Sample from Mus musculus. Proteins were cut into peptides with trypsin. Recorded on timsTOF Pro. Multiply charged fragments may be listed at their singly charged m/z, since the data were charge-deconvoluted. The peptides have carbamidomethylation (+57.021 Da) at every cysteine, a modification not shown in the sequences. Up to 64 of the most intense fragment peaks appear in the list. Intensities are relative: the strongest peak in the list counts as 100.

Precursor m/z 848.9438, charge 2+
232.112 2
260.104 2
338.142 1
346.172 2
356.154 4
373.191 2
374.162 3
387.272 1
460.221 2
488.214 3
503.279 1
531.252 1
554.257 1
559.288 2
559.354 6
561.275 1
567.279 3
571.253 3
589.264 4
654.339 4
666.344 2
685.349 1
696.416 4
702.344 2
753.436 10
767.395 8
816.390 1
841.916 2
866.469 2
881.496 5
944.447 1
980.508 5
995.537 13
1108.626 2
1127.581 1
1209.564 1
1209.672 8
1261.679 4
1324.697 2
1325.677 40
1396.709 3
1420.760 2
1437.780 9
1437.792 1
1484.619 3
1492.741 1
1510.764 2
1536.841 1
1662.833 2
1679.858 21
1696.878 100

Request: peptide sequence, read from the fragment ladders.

The 2+ precursor at m/z 848.9438 corresponds to a neutral mass of 1695.873 Da.

Take water plus a proton (19.018) as the start and read the y series from the C-terminus:
y(n) 387.272: +368.254 = a gap that this step does not resolve
y(n) 559.354: +172.082 = maybe A + T; order not shown
y(n) 696.416: +137.062 = H
y(n) 753.436: +57.020 = G
y(n) 881.496: +128.060 = Q
y(n) 995.537: +114.041 = N
y(n) 1108.626: +113.089 = L/I
y(n) 1209.672: +101.046 = T
y(n) 1324.697: +115.025 = D
y(n) 1437.780: +113.083 = L/I
y(n) 1536.841: +99.061 = V
Interval from the last y ion to the full peptide (MH+): 160.04 = C(+57.02)

b-ion ladder, read starting at the N-terminus, from a single proton (1.007):
b2 260.104: +259.097 = maybe C(+57.02) + V, or M + Q; order not shown
b3 373.191: +113.087 = L/I
b4 488.214: +115.023 = D
b5 589.264: +101.050 = T
b6 702.344: +113.080 = L/I
b7 816.390: +114.046 = N
b8 944.447: +128.057 = Q
b(n) 1209.564: +265.117 = maybe H + Q; order not shown

Across the two ladders, b 1209.564 to the complement of y 559.354: 71.03 = A
Across the two ladders, b 1209.564 to the complement of y 387.272: 101.05 = T

Partial sequence: CVLDTLNQGHAT<gap 368.254>. I and L are not distinguished.

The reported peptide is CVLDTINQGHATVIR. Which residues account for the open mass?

368.254 = VIR (calculated 368.254)
Peptide mass: 1695.873 Da (calculated).

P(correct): 0.99
Ions assigned: a2 (232.112), b2 (260.104), b3 (373.191), y3 (387.272), a4 (460.221), b4 (488.214), y5 (559.354), b5-H2O (571.253), b5 (589.264), y12-NH3 2+ (654.339), y6 (696.416), b6 (702.344), y7 (753.436), b7 (816.390), y8 (881.496), b8 (944.447), y9 (995.537), y10 (1108.626), b11 (1209.564), y11 (1209.672), y12 (1324.697), y13-NH3 (1420.760), y13 (1437.780), y14 (1536.841), prec (1696.878)